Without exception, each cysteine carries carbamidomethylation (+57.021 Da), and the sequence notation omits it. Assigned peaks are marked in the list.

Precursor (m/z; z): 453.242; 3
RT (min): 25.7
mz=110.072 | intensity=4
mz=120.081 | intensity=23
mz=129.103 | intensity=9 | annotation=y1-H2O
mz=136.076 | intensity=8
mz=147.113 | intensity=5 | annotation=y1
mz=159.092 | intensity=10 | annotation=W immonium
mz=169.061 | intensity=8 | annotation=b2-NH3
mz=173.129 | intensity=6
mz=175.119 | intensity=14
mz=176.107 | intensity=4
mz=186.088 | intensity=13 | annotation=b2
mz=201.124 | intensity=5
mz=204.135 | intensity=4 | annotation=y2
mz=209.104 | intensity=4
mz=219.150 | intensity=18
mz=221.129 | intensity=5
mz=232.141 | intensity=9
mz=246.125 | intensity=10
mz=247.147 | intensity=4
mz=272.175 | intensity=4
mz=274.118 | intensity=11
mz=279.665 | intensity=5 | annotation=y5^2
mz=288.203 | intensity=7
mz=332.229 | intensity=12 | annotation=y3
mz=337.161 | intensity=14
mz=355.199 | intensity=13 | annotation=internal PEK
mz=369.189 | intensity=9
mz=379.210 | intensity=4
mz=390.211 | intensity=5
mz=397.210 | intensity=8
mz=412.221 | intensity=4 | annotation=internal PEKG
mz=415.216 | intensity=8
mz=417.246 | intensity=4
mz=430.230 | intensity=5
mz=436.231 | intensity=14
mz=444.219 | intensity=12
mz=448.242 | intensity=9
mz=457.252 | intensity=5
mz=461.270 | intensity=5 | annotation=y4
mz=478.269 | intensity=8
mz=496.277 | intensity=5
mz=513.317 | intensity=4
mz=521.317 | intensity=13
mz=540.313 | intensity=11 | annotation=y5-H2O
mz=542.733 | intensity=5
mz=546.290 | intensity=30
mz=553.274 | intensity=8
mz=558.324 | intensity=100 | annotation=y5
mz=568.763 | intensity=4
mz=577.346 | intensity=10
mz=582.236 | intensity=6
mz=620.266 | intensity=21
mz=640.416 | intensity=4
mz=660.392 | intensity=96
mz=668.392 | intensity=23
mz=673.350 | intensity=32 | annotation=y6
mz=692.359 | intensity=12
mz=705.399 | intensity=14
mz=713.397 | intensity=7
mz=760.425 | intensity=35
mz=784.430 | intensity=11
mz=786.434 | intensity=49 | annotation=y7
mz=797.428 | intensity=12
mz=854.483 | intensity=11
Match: GQLSWLDPEKGK
Confidence: firm, 99%
Close rivals: -
Formula: C61H96N16O19
Share of listed intensity explained: 33%
Bond coverage: 8 of 11
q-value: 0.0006
Measured neutral mass: 1356.704 Da
Residues the ladder does not order: G1-Q2, L3-W5

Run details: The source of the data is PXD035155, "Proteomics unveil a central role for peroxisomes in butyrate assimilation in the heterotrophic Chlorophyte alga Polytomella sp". Species: Polytomella sp. SAG 198.80. Proteins were subjected to digestion with trypsin. Acquisition was done on Q Exactive HF.